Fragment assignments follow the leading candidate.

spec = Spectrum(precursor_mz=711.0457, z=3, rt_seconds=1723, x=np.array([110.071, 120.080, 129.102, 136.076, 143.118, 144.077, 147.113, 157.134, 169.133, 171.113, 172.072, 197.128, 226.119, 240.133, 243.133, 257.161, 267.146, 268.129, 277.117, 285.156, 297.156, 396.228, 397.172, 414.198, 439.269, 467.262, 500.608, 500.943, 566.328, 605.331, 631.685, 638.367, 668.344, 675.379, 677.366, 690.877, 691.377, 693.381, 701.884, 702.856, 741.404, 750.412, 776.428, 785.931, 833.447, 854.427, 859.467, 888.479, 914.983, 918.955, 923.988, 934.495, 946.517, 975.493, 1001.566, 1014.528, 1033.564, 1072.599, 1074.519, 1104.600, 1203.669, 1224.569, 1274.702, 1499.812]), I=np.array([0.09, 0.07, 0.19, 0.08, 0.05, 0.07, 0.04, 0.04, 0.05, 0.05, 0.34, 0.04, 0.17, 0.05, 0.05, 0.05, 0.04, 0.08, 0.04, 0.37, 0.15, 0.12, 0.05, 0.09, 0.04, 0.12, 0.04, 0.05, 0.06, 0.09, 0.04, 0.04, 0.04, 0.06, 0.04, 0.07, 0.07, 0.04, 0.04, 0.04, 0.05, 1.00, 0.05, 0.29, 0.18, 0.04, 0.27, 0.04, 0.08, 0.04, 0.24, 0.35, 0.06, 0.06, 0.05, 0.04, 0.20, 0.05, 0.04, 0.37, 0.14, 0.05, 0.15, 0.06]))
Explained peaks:
ion	m/z
y1	147.113
y6	675.379
y7	776.428
y8	833.447
y9	934.495
y10	1033.564
y11	1104.600
y12	1203.669
y13	1274.702
y14²⁺	701.884
y15	1499.812
y15²⁺	750.412
y16²⁺	785.931
y17²⁺	859.467
y18²⁺	923.988
b2	172.072
b3	285.156
b4	414.198
y1-H2O	129.102
y15-H2O²⁺	741.404
y18-H2O²⁺	914.983
b3-H2O	267.146
b3-NH3	268.129
b4-NH3	397.172
a2	144.077
a3	257.161
int GL-CO	143.118
int GL	171.113
int PQ	226.119
int LE	243.133
int EF	277.117
int APQ	297.156
int PQAVA	467.262
int PQAVAV	566.328
F immonium	120.080
First choice: NGLEFAPQAVAVTGTGSRLDK (almost certain)
Modified residues: none | Molecular formula: C92H151N27O31 | Theoretical neutral mass: 2130.1069 Da | Mass error: +3.9 ppm | Explained intensity: 78% | Bond coverage: 15 of 20 | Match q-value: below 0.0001 | Protein: Glucose-6-phosphate isomerase (pgi, B2UNS2) | Location: 191-211 | Species: Akkermansia muciniphila | Measured neutral mass: 2130.115 Da

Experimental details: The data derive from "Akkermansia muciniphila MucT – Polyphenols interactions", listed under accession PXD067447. The sample originates from Akkermansia muciniphila ATCC BAA-835. Experimental condition: strain: MucT (ATCC BAA-835); material: cells; medium: basal medium; treatment: vehicle control; time: 21 h. The proteins had been digested by trypsin. Spectra from Orbitrap Exploris 480, fragmentation method HCD.